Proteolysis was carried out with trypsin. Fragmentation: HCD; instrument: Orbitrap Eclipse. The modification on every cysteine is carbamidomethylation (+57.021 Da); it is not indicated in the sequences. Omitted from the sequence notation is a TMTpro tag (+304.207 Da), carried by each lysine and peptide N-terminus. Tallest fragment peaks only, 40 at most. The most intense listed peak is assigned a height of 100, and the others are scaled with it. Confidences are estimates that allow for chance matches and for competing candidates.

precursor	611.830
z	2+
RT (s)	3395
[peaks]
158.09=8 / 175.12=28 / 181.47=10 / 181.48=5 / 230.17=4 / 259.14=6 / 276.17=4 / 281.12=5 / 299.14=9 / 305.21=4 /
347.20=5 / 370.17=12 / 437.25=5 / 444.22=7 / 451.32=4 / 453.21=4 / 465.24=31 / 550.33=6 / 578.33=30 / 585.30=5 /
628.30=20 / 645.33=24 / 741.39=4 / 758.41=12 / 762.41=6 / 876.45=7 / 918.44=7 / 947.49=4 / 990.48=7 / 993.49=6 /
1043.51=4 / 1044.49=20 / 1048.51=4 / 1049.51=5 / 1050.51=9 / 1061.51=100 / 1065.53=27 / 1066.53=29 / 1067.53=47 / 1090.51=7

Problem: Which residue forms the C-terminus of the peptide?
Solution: Residue: arginine (R).

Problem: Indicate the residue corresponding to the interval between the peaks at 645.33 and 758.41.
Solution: The gap is 113.08, which matches leucine or isoleucine (L/I), residue mass 113.08.

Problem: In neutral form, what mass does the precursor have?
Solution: 1221.645 Da, calculated as (m/z − 1.00728) × 2.

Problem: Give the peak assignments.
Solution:
158.09 → y1-NH3
175.12 → y1
259.14 → y2-NH3
276.17 → y2
281.12 → internal PSN-H2O
299.14 → internal PSN
305.21 → cleaved tag
347.20 → y3
370.17 → internal PSNA
437.25 → a1
444.22 → y4-NH3
465.24 → b1
550.33 → a2
578.33 → b2
628.30 → y6-NH3
645.33 → y6
741.39 → y7-NH3
758.41 → y7
762.41 → b4
876.45 → b5
947.49 → b6

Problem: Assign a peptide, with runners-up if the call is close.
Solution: CLPSNATR - secure

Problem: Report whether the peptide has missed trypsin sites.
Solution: None were missed.

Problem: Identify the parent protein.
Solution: Phospholipase D2 (PLD2, O14939, Homo sapiens), residues 863 to 870 (shared; other genes: 1).

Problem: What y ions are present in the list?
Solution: y1, y2, y3, y6 and y7.

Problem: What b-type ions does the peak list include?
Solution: b1, b2, b4, b5 and b6.